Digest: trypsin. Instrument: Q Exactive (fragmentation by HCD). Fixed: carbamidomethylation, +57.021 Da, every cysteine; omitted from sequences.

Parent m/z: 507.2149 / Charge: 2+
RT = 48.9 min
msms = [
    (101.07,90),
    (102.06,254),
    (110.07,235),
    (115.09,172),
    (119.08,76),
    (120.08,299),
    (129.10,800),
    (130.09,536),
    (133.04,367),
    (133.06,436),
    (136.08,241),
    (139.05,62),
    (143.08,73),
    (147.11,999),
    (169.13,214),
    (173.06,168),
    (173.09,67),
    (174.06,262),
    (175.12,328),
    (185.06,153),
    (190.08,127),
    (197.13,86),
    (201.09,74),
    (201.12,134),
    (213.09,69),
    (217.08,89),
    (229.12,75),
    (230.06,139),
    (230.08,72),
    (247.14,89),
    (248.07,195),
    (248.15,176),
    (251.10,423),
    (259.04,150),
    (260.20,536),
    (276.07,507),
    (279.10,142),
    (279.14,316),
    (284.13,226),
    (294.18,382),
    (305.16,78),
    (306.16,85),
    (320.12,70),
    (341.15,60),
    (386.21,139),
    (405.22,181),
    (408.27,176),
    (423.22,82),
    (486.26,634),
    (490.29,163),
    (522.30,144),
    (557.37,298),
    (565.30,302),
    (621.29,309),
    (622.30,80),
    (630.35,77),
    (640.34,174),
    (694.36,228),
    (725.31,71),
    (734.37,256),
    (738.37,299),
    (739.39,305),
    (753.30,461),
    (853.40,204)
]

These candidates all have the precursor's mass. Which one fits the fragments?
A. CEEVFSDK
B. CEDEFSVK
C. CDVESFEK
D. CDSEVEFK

Choose D, CDSEVEFK. b and y ions matched: 2 for A, 2 for B, 5 for C and 7 for D.

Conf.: firm
Assignments:
y1 +K: 147.11
y2 +F: 294.18
y3 +E: 423.22
y4 +V: 522.30
y6 +SE: 738.37
y7 +D: 853.40
b2 +CD: 276.07
y1-H2O: 129.10
y1-NH3: 130.09
y3-H2O: 405.22
a1: 133.04
a2: 248.07
imm. E: 102.06
imm. F: 120.08